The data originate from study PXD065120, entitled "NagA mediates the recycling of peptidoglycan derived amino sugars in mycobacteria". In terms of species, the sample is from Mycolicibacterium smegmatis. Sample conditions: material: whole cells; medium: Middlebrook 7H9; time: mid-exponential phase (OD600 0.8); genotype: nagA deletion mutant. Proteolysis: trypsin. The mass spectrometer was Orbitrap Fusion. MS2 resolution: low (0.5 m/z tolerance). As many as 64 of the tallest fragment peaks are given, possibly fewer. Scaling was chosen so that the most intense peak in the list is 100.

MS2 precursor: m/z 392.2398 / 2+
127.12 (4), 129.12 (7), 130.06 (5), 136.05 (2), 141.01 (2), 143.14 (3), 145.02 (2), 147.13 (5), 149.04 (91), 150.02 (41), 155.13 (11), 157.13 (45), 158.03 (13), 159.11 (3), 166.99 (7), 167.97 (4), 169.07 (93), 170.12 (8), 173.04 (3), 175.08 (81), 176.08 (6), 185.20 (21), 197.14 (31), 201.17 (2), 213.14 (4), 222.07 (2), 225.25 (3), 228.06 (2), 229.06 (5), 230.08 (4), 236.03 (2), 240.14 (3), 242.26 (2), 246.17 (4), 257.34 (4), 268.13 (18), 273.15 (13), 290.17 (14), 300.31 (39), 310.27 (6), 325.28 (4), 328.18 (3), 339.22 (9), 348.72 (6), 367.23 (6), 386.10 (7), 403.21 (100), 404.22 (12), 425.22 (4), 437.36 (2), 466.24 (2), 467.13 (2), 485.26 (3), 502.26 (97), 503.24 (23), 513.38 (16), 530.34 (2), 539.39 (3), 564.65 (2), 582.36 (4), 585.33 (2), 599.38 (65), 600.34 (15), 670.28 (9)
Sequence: LAPVLDR - 65%; alternatively LAPVIDR - 30%
These differ only by I and L, which have the same mass.
Observed mass: 782.465 Da
Peak labels for the first candidate: 175.08 (y1 +R); 290.17 (y2 +D); 403.21 (y3 +L); 502.26 (y4 +V); 599.38 (y5 +P); 300.31 (y5 2+); 670.28 (y6 +A); 185.20 (b2 +LA); 273.15 (y2-NH3); 485.26 (y4-NH3); 582.36 (y5-NH3); 157.13 (a2); 404.22 (y3 isotope); 503.24 (y4 isotope); 600.34 (y5 isotope)